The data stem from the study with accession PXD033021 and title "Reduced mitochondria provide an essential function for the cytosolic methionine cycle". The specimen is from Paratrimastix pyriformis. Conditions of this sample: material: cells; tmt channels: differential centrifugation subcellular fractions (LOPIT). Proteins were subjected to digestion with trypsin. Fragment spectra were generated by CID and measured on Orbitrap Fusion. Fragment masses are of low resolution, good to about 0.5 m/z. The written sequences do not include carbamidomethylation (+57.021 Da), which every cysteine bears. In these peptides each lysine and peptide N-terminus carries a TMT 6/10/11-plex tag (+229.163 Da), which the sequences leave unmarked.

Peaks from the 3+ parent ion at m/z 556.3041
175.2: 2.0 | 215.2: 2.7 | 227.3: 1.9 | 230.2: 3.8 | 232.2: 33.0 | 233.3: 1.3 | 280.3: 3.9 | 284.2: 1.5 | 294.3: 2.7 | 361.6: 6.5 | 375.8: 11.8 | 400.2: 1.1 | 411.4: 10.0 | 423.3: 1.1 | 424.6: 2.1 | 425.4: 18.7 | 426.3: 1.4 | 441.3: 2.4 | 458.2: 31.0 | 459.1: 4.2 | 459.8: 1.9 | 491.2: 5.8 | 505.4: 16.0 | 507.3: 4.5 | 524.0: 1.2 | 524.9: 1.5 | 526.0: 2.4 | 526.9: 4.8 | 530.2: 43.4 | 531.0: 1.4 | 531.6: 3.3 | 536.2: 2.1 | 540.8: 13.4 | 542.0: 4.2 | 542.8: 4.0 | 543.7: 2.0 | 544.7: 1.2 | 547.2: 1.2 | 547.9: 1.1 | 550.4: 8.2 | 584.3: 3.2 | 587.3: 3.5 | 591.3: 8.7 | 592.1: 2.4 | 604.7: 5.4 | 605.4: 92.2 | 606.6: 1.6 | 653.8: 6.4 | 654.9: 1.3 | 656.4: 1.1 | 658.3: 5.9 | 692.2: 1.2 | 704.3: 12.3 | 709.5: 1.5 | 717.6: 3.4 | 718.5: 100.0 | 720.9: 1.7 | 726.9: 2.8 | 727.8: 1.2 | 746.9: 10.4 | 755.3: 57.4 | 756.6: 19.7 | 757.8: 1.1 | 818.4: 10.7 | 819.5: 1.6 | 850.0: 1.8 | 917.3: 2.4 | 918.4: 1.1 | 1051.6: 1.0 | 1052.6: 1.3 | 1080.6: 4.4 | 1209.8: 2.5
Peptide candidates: {"KYVCAEPEGR": "99%"}
Chemical formula: C67[13C]8H121N17[15N]2O21S
Theoretical neutral mass: 1665.8914 Da
Precursor error: -0.6 ppm
Intensity explained: 59%
Bonds covered: 8 of 9
Taxon: Paratrimastix pyriformis
Precursor neutral mass: 1665.890 Da
Annotated peaks: 215.2 -> y2-NH3, 232.2 -> y2, 375.8 -> b2++, 425.4 -> b3++, 441.3 -> y4-NH3, 458.2 -> y4, 459.1 -> y4 iso1, 505.4 -> b4++, 540.8 -> y9++ or b5++, 550.4 -> precursor-H2O+++, 587.3 -> y5, 605.4 -> b6++, 653.8 -> b7++, 658.3 -> y6, 718.5 -> b8++, 746.9 -> b9++, 818.4 -> y7, 819.5 -> y7 iso1, 917.3 -> y8, 918.4 -> y8 iso1, 1209.8 -> b6